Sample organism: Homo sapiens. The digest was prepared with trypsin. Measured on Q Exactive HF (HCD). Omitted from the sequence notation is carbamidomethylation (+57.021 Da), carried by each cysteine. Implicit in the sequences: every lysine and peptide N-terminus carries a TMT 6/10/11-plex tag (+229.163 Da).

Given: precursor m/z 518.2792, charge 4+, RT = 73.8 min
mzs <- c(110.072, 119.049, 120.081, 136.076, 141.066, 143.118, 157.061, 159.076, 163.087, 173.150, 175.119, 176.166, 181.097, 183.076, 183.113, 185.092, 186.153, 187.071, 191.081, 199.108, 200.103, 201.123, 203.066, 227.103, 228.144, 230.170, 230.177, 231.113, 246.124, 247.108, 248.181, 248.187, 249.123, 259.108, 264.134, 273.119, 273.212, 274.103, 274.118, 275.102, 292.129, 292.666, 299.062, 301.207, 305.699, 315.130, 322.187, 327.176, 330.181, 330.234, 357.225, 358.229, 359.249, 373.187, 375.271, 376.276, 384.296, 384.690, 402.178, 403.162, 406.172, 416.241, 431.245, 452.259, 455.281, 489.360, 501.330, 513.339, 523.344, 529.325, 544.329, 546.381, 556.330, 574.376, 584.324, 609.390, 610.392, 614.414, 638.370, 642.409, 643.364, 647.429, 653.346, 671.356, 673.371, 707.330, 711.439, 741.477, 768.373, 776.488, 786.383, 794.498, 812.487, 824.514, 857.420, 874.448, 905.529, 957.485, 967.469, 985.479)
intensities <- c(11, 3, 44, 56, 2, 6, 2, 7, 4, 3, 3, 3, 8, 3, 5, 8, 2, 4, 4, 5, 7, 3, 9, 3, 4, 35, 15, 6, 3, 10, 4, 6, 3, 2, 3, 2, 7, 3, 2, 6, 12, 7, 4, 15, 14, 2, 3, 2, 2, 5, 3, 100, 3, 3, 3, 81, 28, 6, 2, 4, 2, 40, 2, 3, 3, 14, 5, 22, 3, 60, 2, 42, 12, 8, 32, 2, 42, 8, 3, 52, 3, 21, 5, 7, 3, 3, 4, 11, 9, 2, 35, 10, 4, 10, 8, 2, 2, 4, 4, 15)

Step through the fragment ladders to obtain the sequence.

The precursor appears at m/z 518.2792 with charge 4+; its neutral mass is 2069.088 Da.

Take water plus a proton (19.018) as the start and read the y series from the C-terminus:
y1 376.276: +357.258 = K(+229.16)
y2 489.360: +113.084 = L/I
y3 546.381: +57.021 = G
y4 647.429: +101.048 = T
y5 794.498: +147.069 = F
What is left from the last y ion to MH+: 1275.60 = an unread stretch

b ions: N-terminus first, starting mass one proton (1.007):
b1 301.207: +300.200 = A with the terminal +229.16
b2 358.229: +57.022 = G
b3 455.281: +97.052 = P
b4 584.324: +129.043 = E
b5 671.356: +87.032 = S
b6 786.383: +115.027 = D
b7 857.420: +71.037 = A
b8 985.479: +128.059 = Q

Given the precursor mass, the b ion at 985.479 and the y ion at 794.498 break bonds that are 291.13 apart: a gap that could be Q + Y

That gives AGPESDAQ<291.13>FTGLK; these steps do not settle the rest. I and L are not distinguished.

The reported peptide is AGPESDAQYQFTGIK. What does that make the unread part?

The gap of 291.13 is YQ, calculated 291.122.
The peptide's calculated mass is 2069.084 Da.

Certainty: 99%
Peak labels: Imm-F 120.081; Imm-Y 136.076; TG-H2O internal 141.066; TG internal 159.076; DA internal 187.071; PE-CO internal 199.108; AQ internal 200.103; SD internal 203.066; PE internal 227.103; cleaved tag 230.170; FT-H2O internal 231.113; FT internal 249.123; QY-CO internal 264.134; a1 273.212; SDA internal 274.103; QY internal 292.129; b1 301.207; DAQ internal 315.130; a2 330.234; b2 358.229; y1-NH3 359.249; y1 376.276; b3 455.281; y2 489.360; y3 546.381; a4 556.330; b4 584.324; a5 643.364; y4 647.429; b5-H2O 653.346; b5 671.356; b6-H2O 768.373; y5-H2O 776.488; b6 786.383; y5 794.498; b7 857.420; y6-NH3 905.529; a8 957.485; b8-H2O 967.469; b8 985.479